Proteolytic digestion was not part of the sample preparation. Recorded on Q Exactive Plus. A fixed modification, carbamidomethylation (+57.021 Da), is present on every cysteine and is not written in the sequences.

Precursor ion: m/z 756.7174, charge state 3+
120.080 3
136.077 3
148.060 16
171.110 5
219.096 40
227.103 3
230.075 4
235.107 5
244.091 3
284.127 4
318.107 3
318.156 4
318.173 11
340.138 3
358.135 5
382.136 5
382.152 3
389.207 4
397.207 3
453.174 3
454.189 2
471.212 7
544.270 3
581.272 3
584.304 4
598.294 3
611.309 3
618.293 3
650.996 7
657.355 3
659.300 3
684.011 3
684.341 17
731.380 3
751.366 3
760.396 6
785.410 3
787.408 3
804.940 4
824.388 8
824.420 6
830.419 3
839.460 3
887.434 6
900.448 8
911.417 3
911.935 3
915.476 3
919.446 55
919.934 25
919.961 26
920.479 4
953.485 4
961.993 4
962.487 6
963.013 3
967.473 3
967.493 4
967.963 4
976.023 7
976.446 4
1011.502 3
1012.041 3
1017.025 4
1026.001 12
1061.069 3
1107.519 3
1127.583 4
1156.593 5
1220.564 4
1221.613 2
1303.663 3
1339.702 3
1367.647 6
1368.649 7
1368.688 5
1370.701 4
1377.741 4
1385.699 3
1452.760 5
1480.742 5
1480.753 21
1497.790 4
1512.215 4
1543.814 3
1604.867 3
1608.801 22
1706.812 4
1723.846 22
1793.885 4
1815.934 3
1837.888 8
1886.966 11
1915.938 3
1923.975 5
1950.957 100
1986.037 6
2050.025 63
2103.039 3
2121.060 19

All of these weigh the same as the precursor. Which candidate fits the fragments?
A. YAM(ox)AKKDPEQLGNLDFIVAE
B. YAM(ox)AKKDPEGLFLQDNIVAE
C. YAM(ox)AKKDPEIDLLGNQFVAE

Best fit: B
Matching b and y ions: 15 for A, 20 for B and 12 for C.

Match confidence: high, 90%
Fragment assignments: 120.080 -> Imm-F; 136.077 -> Imm-Y; 148.060 -> y1; 171.110 -> internal-GL; 219.096 -> y2; 227.103 -> internal-PE; 230.075 -> internal-DN; 235.107 -> b2; 244.091 -> internal-QD; 358.135 -> internal-QDN; 382.136 -> b3; 397.207 -> internal-PEGL; 453.174 -> b4; 544.270 -> internal-PEGLF; 581.272 -> b5; 657.355 -> internal-PEGLFL; 684.341 -> b12(2+); 760.396 -> b7-CH4SO; 824.388 -> b7; 919.446 -> b16(2+); 967.473 -> b17-NH3(2+); 1017.025 -> b18-NH3(2+); 1107.519 -> b10; 1156.593 -> b11-CH4SO; 1303.663 -> b12-CH4SO; 1367.647 -> b12; 1368.649 -> b12 iso1; 1480.753 -> b13; 1608.801 -> b14; 1706.812 -> b15-NH3; 1723.846 -> b15; 1815.934 -> y16; 1837.888 -> b16; 1886.966 -> y17; 1950.957 -> b17; 2050.025 -> b18; 2103.039 -> b19-H2O; 2121.060 -> b19